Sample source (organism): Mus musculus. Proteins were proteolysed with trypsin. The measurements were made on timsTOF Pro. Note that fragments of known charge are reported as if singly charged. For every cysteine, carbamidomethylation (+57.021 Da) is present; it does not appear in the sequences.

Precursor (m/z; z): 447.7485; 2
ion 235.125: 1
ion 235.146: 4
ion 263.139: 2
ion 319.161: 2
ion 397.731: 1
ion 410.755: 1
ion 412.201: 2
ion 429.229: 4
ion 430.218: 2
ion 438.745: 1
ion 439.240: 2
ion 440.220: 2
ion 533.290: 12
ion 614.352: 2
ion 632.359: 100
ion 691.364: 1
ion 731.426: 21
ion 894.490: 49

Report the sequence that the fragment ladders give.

The precursor, m/z 447.7485 with charge state 2+, has neutral mass 893.482 Da.

The y ladder begins at 19.018 (water plus a proton) and is read from the C-terminus:
y 319.161: +300.143 = a stretch of undetermined residues
y 533.290: +214.129 = tentatively L/I + T, order unknown
y 632.359: +99.069 = V
y 731.426: +99.067 = V
How far from the last y ion to MH+? 163.06 = Y

With a proton (1.007) as the starting point, the b ladder from the N-terminus reads:
b2 263.139: +262.132 = tentatively V + Y, order unknown
b 691.364: +428.225 = a stretch of undetermined residues
How far from the last b ion to MH+ minus water? 185.12 = tentatively G + K, order unknown

Given the precursor mass, the b ion at 691.364 and the y ion at 319.161 break bonds that are 115.03 apart: D

Reading, N- to C-terminus: YVV[gap 214.129]D[gap 185.12] (unresolved stretches are given as masses).

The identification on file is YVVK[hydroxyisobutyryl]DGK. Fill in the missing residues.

214.129 Da is K[hydroxyisobutyryl], whose residues add up to 214.132.
185.12 Da is GK, whose residues add up to 185.116.
The whole peptide comes to 893.486 Da, against 893.482 measured.

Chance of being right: 90%
Ions assigned:
235.146	a2
263.139	b2
319.161	y3
438.745	p-18(2+)
439.240	p-17(2+)
533.290	y4
614.352	y5-18
632.359	y5
691.364	b5
731.426	y6
894.490	p